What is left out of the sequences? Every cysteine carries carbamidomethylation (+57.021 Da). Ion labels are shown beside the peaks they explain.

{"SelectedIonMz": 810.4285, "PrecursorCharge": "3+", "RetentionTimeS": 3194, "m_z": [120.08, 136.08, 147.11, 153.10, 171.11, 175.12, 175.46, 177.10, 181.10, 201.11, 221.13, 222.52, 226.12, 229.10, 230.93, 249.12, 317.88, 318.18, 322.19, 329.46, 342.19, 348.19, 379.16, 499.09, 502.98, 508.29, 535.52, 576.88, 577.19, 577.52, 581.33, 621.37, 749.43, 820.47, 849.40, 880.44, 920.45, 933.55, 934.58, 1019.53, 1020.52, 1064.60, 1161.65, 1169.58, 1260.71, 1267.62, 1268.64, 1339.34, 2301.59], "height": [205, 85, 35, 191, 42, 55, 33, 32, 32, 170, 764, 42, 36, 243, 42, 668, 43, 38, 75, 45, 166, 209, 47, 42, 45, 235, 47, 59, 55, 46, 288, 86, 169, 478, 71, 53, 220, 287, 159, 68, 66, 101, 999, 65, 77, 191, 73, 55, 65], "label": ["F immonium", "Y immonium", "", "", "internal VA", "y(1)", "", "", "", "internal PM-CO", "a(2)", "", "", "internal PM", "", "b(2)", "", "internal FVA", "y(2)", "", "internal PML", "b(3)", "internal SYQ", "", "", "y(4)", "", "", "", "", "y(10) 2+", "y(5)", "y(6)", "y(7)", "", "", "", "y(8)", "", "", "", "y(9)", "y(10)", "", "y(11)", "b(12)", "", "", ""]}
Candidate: TFVAADGKSYQVPMLAQLSVFR as its M+1 isotope [probable]
Molecular formula: C111H174N28O31S
Calculated monoisotopic mass: 2427.2621 Da
Share of listed intensity explained: 77%
Backbone bonds with an ion: 12 of 21
Observed mass: 2428.264 Da (M+1 peak)
Residues the ladder does not order: T1-F2, A4-Q11, S19-V20

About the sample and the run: The sample was taken from Homo sapiens. Protein cleavage by trypsin. Fragmented using HCD.